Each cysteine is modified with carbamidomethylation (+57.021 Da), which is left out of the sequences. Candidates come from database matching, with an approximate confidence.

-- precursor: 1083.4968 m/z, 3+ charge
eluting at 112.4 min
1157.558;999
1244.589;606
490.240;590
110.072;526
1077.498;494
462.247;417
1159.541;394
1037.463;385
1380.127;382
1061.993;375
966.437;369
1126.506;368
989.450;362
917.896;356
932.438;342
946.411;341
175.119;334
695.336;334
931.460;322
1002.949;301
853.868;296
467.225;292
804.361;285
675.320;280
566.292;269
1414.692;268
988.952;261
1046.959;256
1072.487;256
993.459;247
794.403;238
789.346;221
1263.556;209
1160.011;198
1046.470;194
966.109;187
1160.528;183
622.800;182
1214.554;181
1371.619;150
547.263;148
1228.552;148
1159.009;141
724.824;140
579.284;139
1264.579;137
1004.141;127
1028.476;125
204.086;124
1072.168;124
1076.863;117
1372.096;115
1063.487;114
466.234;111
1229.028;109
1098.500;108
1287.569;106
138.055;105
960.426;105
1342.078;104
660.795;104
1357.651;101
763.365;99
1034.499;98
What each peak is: 1157.56 (y9); 1244.59 (y10); 490.24 (b4); 110.07 (imm(H)); 1077.50 (precursor-H2O+++); 462.25 (a4); 1037.46 (b19-H2O++); 1380.13 (y24++); 1061.99 (y18++); 966.44 (y25+++ M+1); 1126.51 (b10); 989.45 (b9); 917.90 (b16++); 946.41 (b17++); 175.12 (y1); 695.34 (y5); 931.46 (y7); 1002.95 (b18++); 853.87 (b15++); 467.23 (y3); 804.36 (b7); 675.32 (b6); 566.29 (y4); 1414.69 (y12); 993.46 (y17++); 794.40 (y6); 789.35 (b14++); 1263.56 (b11); 1046.47 (b19++); 966.11 (y25+++); 622.80 (y10++); 1214.55 (y21-NH3++); 1371.62 (y24-NH3++); 547.26 (b5); 724.82 (b13++); 579.28 (y9++); 466.23 (y7++); 1098.50 (a10); 1287.57 (y22++); 660.80 (b12++); 763.37 (y13-NH3++)
Rank 1: (-17.03)-QQLHGQEQGHHGQEEQGLSPEHVEVYER
ID confidence: 99%
Formula: C137H202N44O49
Precursor mass error: +0.6 ppm
Protein match: Protamine-2 (PRM2, P04554)
Precursor neutral mass: 3247.469 Da
Order not fixed by the main ion series: Q1-L3, Q8-G9, P20-E21, Y26-E27

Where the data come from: The sample was obtained from Homo sapiens. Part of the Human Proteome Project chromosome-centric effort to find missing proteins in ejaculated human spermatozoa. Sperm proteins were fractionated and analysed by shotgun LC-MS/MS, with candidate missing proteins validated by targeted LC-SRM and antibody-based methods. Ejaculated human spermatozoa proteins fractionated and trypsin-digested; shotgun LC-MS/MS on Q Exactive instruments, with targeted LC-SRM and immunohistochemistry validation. Sample conditions: material: ejaculated spermatozoa. Enzymatic digestion was performed using trypsin. Fragmentation | HCD.